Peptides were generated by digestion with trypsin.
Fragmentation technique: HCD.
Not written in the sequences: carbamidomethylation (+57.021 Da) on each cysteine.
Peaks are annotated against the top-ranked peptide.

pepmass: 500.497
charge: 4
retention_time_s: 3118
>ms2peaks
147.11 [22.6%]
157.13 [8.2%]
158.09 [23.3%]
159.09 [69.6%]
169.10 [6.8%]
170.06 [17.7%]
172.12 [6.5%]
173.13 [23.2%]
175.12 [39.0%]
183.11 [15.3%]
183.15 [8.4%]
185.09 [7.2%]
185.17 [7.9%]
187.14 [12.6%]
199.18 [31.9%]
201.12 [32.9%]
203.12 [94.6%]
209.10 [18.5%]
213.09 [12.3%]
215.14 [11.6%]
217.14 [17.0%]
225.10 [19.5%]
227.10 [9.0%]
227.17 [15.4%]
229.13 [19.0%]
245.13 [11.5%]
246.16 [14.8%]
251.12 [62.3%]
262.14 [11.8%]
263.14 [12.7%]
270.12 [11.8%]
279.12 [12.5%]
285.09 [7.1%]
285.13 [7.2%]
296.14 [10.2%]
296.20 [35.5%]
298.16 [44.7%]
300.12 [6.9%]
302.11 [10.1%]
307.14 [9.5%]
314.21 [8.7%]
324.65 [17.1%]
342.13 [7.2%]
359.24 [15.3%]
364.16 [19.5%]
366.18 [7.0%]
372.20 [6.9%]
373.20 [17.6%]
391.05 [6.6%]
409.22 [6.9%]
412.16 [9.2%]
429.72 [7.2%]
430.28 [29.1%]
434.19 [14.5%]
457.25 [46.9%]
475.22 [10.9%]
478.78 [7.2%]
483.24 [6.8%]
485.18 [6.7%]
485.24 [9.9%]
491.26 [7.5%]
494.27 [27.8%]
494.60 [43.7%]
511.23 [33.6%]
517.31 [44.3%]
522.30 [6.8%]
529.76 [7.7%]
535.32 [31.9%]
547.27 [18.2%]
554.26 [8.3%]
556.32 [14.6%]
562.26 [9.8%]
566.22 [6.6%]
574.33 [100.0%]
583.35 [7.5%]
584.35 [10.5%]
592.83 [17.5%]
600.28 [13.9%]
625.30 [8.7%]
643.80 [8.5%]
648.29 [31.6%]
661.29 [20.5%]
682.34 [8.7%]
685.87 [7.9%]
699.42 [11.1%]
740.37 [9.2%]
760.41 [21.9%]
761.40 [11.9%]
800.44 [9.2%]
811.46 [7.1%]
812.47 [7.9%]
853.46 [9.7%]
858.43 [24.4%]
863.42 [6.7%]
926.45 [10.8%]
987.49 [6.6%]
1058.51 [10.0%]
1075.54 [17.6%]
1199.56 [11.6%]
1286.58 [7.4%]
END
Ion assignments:
  147.11 y1 +K
  307.14 y2 +C
  364.16 y3 +G
  511.23 y4 +F
  648.29 y5 +H
  324.65 y5++
  858.43 y7 +PI
  429.72 y7++
  987.49 y8 +E
  1199.56 y10 +PD
  600.28 y10++
  1286.58 y11 +S
  643.80 y11++
  475.22 y12+++ +H
  926.45 y16++
  279.12 b2 +FM
  485.24 y8-H2O++
  562.26 b10-H2O++
  251.12 a2
Likeliest peptide: FMLLAHSPDEPIHFGCK - 0.99
Mods: only the fixed ones
Molecular formula: C91H135N23O24S2
Theoretical neutral mass: 1997.9492 Da
Intensity explained: 19%
Bond coverage: 12 of 16
Residues whose order the peaks leave open: L3-A5, P8-D9, P11-I12